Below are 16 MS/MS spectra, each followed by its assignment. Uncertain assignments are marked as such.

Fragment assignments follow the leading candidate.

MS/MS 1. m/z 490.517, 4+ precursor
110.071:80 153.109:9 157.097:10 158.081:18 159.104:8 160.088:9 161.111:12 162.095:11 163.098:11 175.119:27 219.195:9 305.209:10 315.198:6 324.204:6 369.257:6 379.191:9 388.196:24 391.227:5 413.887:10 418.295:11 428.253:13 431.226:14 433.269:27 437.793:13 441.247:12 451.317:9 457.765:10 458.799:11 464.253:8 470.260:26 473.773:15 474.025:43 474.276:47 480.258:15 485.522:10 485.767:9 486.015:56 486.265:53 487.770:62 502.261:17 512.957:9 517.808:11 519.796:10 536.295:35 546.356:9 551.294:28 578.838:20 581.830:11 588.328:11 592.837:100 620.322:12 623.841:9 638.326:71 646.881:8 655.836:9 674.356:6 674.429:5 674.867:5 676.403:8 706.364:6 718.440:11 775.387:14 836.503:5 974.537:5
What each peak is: 175.119 -> y1, 480.258 -> y4, 551.294 -> y5, 638.326 -> y6, 775.387 -> y7, 388.196 -> y7++, 431.226 -> b5++, 974.537 -> b6, 487.770 -> b6++, 536.295 -> b7++, 592.837 -> b8++, 441.247 -> b9+++, 470.260 -> b10+++, 620.322 -> y6-H2O, 379.191 -> y7-H2O++, 486.015 -> prec-H2O++++, 486.265 -> prec-NH3++++, 110.071 -> immonium H
Top hit: [+304.2054]-NDRGNLPLHSAASFR (strong, 95%)
Monoisotopic mass: 1958.0389 Da; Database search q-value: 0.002; Taxon: Phaeodactylum tricornutum; Precursor neutral mass: 1958.039 Da

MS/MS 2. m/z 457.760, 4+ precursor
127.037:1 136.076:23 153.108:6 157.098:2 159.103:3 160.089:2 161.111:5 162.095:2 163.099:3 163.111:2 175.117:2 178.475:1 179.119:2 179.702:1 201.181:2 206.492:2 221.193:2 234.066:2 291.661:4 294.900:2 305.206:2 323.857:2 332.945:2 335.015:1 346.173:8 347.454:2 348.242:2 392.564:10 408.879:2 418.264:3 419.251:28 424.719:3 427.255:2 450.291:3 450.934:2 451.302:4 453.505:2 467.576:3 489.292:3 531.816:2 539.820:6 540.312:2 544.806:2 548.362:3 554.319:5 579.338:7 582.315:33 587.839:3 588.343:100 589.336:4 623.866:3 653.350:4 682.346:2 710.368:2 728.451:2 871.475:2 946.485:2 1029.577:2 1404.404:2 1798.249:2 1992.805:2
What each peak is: 175.117 -> y1, 489.292 -> y5++, 539.820 -> y6++, 588.343 -> y7++, 392.564 -> y7+++, 623.866 -> y8++, 419.251 -> b1, 582.315 -> b2, 653.350 -> b3, 579.338 -> y7-H2O++, 554.319 -> a2, 453.505 -> prec-NH3++++, 136.076 -> immonium Y
Top hit: [+304.2054]-NYAPTK[+304.2054]WSPR (moderate, 80%)
Precursor neutral mass: 1827.011 Da

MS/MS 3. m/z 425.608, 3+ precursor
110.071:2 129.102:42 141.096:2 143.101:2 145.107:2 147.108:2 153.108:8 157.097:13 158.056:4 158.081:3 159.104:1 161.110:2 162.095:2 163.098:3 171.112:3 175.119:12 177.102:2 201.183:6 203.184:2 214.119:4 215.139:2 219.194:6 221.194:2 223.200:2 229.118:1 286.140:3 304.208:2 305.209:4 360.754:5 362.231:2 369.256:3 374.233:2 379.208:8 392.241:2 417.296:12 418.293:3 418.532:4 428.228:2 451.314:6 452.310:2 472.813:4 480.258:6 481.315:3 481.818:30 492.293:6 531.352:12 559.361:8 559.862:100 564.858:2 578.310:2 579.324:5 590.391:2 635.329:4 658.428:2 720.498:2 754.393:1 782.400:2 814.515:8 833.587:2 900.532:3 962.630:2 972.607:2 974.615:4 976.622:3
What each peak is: none
Top hit: no peptide assigned
Precursor neutral mass: 1273.802 Da

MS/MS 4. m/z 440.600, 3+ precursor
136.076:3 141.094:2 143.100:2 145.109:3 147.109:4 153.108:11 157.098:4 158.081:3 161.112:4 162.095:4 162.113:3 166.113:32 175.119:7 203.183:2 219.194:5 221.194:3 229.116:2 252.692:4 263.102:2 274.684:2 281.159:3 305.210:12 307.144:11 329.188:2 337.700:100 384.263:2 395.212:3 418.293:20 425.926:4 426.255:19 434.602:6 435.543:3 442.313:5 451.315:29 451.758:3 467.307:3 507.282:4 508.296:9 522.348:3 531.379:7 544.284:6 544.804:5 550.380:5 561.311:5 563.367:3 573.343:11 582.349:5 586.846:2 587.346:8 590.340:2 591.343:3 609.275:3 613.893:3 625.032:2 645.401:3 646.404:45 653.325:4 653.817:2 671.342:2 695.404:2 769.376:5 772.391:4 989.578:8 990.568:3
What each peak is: 175.119 -> y1, 166.113 -> y2++, 561.311 -> y4, 281.159 -> y4++, 337.700 -> y5++, 395.212 -> y6++, 451.758 -> y7++, 418.293 -> b1, 531.379 -> b2, 646.404 -> b3, 989.578 -> b6, 573.343 -> b7++, 544.284 -> y4-NH3, 329.188 -> y5-NH3++, 772.391 -> y6-NH3, 434.602 -> prec-H2O+++, 229.116 -> internal LD, 305.210 -> intact tag
Top hit: [+304.2054]-LLDITERR (strong, 85%)
Monoisotopic mass: 1318.7876 Da; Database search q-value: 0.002; Taxon: Phaeodactylum tricornutum; Precursor neutral mass: 1318.778 Da

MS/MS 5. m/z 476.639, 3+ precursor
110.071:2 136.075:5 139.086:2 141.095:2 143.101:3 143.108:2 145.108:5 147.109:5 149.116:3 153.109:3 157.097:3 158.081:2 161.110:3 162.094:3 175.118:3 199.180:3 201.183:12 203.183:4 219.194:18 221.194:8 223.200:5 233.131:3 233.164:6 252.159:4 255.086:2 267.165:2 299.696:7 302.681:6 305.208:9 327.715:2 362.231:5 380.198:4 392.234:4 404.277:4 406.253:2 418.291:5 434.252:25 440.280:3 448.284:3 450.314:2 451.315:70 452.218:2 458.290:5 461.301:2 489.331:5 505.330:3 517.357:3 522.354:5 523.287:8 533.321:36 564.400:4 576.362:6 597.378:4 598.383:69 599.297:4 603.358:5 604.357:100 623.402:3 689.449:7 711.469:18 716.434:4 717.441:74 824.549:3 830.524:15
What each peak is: 451.315 -> y1, 598.383 -> y2, 299.696 -> y2++, 711.469 -> y3, 824.549 -> y4, 434.252 -> b1, 533.321 -> b2, 604.357 -> b3, 717.441 -> b4, 830.524 -> b5, 505.330 -> a2, 576.362 -> a3, 689.449 -> a4, 305.208 -> intact tag
Top hit: [+304.2054]-EVALLFK[+304.2054] (strong, 90%)
Monoisotopic mass: 1426.9009 Da; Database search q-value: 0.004; Taxon: Phaeodactylum tricornutum; Precursor neutral mass: 1426.895 Da

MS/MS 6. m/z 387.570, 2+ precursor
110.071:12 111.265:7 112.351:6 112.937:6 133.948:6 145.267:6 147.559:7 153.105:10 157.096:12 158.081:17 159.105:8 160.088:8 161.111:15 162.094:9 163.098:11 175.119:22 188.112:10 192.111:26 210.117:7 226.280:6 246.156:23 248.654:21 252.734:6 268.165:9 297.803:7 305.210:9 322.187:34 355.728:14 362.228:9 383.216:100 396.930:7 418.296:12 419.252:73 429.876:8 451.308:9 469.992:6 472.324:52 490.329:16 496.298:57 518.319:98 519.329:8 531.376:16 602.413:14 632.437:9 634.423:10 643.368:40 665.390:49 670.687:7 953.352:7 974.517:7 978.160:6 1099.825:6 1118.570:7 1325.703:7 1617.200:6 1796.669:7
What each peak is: none
Top hit: no reliable match
Precursor neutral mass: 773.125 Da

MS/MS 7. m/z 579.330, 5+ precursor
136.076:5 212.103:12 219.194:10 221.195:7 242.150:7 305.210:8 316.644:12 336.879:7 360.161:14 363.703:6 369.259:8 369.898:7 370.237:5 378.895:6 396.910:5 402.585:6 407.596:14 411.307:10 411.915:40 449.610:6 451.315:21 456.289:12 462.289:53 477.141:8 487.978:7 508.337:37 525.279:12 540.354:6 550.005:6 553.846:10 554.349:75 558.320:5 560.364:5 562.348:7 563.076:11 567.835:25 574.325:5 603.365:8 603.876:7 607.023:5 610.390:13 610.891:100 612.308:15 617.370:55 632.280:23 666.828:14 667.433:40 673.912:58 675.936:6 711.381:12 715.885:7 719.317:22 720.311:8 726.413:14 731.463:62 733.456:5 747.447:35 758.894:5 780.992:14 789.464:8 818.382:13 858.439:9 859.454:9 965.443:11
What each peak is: 451.315 -> y1, 508.337 -> y2, 726.413 -> y4, 666.828 -> y11++, 456.289 -> b3++, 554.349 -> b5++, 610.891 -> b6++, 667.433 -> b7++, 731.463 -> b8++, 780.992 -> b9++, 562.348 -> y3-NH3, 305.210 -> intact tag
Top hit: [+304.2054]-SK[+304.2054]SPVIIQVSNGGGSFM[+15.9949]AGK[+304.2054] (strong, 90%)
Monoisotopic mass: 2891.6307 Da; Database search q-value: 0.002; Taxon: Phaeodactylum tricornutum; Precursor neutral mass: 2891.614 Da

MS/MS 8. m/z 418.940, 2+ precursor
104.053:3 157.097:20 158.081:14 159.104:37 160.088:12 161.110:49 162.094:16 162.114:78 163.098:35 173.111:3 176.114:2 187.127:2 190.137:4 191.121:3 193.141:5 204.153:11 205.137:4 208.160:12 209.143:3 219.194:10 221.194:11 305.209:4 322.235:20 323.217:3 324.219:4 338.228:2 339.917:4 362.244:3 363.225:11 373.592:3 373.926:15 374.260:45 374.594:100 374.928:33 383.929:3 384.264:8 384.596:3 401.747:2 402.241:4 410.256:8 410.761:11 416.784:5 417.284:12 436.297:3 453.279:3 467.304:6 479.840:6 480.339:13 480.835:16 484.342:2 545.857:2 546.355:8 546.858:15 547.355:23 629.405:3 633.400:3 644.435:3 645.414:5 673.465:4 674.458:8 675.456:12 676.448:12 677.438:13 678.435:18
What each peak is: none
Top hit: no reliable match
Precursor neutral mass: 835.865 Da

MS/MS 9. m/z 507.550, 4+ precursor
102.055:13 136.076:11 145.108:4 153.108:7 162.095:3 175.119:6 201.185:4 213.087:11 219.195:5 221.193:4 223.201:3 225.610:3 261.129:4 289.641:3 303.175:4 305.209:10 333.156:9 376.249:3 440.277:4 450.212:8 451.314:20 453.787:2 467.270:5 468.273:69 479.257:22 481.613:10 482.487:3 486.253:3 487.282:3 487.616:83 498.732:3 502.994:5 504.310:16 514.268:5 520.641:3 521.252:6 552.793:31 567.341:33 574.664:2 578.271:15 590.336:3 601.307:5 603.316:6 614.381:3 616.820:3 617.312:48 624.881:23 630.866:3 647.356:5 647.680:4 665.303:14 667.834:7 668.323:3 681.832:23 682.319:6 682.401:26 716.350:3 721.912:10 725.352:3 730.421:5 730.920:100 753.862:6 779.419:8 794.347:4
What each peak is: 451.314 -> y1, 453.787 -> y5++, 504.310 -> y6++, 624.881 -> y8++, 682.401 -> y9++, 730.920 -> y10++, 487.616 -> y10+++, 520.641 -> y11+++, 468.273 -> b1, 567.341 -> b2, 779.419 -> b4, 721.912 -> y10-H2O++, 440.277 -> a1, 213.087 -> internal PD, 102.055 -> immonium E, 136.076 -> immonium Y, 305.209 -> intact tag
Top hit: [+304.2054]-YVPDLQTLRGEK[+304.2054] (strong, 90%)
Monoisotopic mass: 2026.1672 Da; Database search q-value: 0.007; Taxon: Phaeodactylum tricornutum; Precursor neutral mass: 2026.171 Da

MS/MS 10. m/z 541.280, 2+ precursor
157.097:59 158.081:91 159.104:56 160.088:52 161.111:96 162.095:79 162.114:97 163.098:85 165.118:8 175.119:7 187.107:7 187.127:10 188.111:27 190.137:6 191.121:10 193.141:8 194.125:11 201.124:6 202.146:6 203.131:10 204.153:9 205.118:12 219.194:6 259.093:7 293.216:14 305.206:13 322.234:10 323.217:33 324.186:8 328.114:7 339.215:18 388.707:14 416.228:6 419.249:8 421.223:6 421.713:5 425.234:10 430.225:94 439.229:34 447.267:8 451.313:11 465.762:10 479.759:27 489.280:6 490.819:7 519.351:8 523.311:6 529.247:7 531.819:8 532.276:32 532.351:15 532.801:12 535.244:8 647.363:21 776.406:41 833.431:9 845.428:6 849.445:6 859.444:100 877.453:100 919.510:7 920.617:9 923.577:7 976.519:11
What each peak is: 205.118 -> y2, 419.249 -> b1, 647.363 -> b3, 776.406 -> b4, 877.453 -> b5, 976.519 -> b6, 187.107 -> y2-H2O, 859.444 -> b5-H2O, 532.276 -> prec-H2O++
Top hit: [+304.2054]-NLDETVS (moderate, 75%)
Precursor neutral mass: 1080.545 Da

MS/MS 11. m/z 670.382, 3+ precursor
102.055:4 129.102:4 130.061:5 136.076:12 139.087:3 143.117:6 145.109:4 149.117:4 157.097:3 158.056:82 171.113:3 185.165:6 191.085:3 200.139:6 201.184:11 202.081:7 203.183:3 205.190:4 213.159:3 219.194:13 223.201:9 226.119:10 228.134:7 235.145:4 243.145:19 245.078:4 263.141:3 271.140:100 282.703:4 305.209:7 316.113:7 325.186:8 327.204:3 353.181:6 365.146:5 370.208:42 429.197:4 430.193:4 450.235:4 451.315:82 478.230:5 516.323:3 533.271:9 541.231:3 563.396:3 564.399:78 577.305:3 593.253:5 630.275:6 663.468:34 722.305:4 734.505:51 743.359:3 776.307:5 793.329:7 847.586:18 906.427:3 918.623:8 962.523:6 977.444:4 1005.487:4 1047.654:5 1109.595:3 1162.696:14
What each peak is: none
Top hit: not identified
Precursor neutral mass: 2008.124 Da

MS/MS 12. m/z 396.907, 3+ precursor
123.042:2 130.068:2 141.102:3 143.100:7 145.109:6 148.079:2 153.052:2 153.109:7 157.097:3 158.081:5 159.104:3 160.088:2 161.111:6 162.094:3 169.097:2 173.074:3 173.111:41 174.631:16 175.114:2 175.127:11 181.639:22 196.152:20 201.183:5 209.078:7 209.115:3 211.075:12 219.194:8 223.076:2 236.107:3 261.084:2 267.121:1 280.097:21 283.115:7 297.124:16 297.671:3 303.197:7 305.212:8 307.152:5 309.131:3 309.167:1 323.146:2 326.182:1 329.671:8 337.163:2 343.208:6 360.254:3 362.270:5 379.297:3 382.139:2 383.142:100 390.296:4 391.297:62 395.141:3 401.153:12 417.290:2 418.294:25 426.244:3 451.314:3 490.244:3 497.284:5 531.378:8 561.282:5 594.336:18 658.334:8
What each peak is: 343.208 -> y3, 490.244 -> y4, 561.282 -> y5, 658.334 -> y6, 329.671 -> y6++, 418.294 -> b1, 531.378 -> b2, 326.182 -> y3-NH3, 426.244 -> y4-CH4SO, 497.284 -> y5-CH4SO, 594.336 -> y6-CH4SO, 297.671 -> y6-CH4SO++, 305.212 -> intact tag
Top hit: [+304.2054]-LLPAM[+15.9949]PAR (moderate, 80%)
Precursor neutral mass: 1187.699 Da

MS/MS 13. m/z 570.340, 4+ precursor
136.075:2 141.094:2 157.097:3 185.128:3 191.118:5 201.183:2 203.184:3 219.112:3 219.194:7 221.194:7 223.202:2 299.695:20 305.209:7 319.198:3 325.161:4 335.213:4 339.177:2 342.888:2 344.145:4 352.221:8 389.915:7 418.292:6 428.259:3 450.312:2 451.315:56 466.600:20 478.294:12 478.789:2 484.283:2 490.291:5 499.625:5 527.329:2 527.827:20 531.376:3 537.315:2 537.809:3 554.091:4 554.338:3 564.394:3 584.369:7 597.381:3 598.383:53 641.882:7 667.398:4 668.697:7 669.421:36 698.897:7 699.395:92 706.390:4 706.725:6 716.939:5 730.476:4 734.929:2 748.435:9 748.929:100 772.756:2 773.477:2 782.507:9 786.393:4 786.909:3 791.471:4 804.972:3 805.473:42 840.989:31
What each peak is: 451.315 -> y1, 598.383 -> y2, 299.695 -> y2++, 669.421 -> y3, 335.213 -> y3++, 782.507 -> y4, 478.294 -> b3++, 527.827 -> b4++, 584.369 -> b5++, 641.882 -> b6++, 699.395 -> b7++, 748.929 -> b8++, 805.473 -> b9++, 840.989 -> b10++, 490.291 -> y6-NH3++, 185.128 -> internal LA, 191.118 -> internal AF-CO, 219.112 -> internal AF, 344.145 -> internal LDD, 305.209 -> intact tag
Top hit: [+304.2054]-AM[+15.9949]K[+304.2054]VLDDVLAFK[+304.2054] (strong, 90%)
Monoisotopic mass: 2277.3535 Da; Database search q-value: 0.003; Taxon: Phaeodactylum tricornutum; Precursor neutral mass: 2277.331 Da

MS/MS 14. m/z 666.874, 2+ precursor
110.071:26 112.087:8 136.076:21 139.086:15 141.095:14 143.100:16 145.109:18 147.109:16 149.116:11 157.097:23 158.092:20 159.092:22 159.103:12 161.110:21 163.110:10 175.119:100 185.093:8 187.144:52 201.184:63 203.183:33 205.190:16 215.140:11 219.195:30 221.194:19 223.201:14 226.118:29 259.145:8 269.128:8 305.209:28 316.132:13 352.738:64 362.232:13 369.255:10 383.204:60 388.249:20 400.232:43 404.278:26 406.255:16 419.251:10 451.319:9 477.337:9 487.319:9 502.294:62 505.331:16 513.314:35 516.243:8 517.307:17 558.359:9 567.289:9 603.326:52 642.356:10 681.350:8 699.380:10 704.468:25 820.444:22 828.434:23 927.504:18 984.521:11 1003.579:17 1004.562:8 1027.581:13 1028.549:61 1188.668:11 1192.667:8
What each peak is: 175.119 -> y1, 400.232 -> y3, 513.314 -> y4, 642.356 -> y5, 828.434 -> y6, 927.504 -> y7, 406.255 -> b1, 505.331 -> b2, 820.444 -> b4, 158.092 -> y1-NH3, 383.204 -> y3-NH3, 487.319 -> b2-H2O, 477.337 -> a2, 112.087 -> immonium R-NH3, 159.092 -> immonium W
Top hit: [+304.2054]-TVWEIPQR (strong, 90%)
Monoisotopic mass: 1331.7504 Da; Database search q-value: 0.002; Taxon: Phaeodactylum tricornutum; Precursor neutral mass: 1331.733 Da

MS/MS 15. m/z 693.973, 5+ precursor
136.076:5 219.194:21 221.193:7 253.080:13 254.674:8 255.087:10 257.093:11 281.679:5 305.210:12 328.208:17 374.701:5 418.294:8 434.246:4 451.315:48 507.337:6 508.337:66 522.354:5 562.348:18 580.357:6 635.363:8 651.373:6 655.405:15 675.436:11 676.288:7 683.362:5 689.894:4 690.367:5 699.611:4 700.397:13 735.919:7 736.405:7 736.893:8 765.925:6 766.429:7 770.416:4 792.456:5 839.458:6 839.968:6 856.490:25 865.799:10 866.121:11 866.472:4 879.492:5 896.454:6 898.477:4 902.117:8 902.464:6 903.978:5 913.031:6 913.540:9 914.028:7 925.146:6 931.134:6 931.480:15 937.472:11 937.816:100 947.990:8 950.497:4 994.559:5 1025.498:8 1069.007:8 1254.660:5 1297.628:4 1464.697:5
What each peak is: 451.315 -> y1, 508.337 -> y2, 254.674 -> y2++, 655.405 -> y3, 328.208 -> y3++, 683.362 -> y12+++, 902.117 -> y19+++, 931.134 -> y20+++, 418.294 -> b1, 562.348 -> b3, 675.436 -> b4, 994.559 -> b14++, 865.799 -> b19+++, 937.816 -> b21+++, 690.367 -> prec-H2O^5, 305.210 -> intact tag
Top hit: [+304.2054]-LGSLSGGENDIAK[+304.2054]HPFFTDTDFGK[+304.2054] (strong, 90%)
Monoisotopic mass: 3464.8344 Da; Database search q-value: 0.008; Taxon: Phaeodactylum tricornutum; Precursor neutral mass: 3464.829 Da

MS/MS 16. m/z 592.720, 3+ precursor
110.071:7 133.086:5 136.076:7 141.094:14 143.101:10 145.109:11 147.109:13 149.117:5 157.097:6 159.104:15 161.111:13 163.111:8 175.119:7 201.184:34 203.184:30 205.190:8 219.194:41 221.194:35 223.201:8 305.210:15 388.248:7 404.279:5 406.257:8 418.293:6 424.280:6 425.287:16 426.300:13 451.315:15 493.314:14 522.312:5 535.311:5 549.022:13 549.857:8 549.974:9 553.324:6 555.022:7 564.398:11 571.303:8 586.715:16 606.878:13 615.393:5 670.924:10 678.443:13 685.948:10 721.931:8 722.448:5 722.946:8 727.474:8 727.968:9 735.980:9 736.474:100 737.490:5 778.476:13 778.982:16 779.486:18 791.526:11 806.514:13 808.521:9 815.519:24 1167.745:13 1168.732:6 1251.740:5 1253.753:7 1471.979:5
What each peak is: 564.398 -> y2, 678.443 -> y3, 791.526 -> y4, 685.948 -> y6++, 406.257 -> b1, 553.324 -> b2, 493.314 -> b3++, 549.857 -> b4++, 606.878 -> b5++, 535.311 -> b2-H2O, 586.715 -> prec-H2O+++, 305.210 -> intact tag
Top hit: [+304.2054]-TFK[+304.2054]LNK[+304.2054]L (moderate, 80%)
Precursor neutral mass: 1775.138 Da

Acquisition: The sample was taken from Phaeodactylum tricornutum. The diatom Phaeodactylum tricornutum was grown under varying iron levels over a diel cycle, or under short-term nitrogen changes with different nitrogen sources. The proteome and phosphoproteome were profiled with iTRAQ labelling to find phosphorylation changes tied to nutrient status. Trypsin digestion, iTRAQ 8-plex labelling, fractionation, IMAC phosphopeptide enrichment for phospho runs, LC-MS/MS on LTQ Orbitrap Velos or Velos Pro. Protease: trypsin. Instrument for these spectra: LTQ Orbitrap Velos.